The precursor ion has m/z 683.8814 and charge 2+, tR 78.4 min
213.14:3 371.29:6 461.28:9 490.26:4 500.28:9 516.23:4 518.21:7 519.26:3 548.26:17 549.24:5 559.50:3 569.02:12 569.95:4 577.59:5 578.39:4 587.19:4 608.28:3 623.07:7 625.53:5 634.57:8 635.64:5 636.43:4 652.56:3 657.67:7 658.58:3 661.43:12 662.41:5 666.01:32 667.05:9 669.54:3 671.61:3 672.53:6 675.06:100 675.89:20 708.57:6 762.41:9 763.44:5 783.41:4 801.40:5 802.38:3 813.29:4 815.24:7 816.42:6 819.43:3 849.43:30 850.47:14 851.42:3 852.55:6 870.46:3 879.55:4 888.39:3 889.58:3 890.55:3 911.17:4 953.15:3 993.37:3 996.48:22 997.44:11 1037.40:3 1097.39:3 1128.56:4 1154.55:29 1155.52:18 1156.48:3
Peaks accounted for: 461.28 is y_4, 548.26 is y_5 +S, 661.43 is y_6 +I, 762.41 is y_7 +T, 849.43 is y_8 +S, 996.48 is y_9 +F, 1154.55 is y_11 +GT, 213.14 is b_2 +VL, 371.29 is b_4 +GT, 518.21 is b_5 +F, 819.43 is b_8 +STI, 569.02 is y_11-H2O++, 500.28 is b_5-H2O, 587.19 is b_6-H2O, 801.40 is b_8-H2O, 888.39 is b_9-H2O, 490.26 is a_5, 675.06 is prec-H2O++, 519.26 is b_5 M+1, 662.41 is y_6 M+1, 763.44 is y_7 M+1, 850.47 is y_8 M+1, 997.44 is y_9 M+1, 1155.52 is y_11 M+1
Proposed peptide: VLGTFSTISNTVK
Confidence in the match: 0.99
Mods: none | Chemical formula: C61H103N15O20 | Monoisotopic mass: 1365.7504 Da | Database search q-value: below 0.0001 | Stretches of unproven order: V1-L2, G3-T4, N10-K13

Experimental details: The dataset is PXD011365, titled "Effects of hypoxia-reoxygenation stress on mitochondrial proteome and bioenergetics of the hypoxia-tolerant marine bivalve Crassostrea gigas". Taxonomy: Magallana gigas. The sample: material: gill mitochondria; extract: phosphoprotein-enriched mitochondrial proteins. Proteins were subjected to digestion with trypsin. Method used for fragmentation: CID. Fragments were measured at unit resolution, so match them within 0.5 m/z.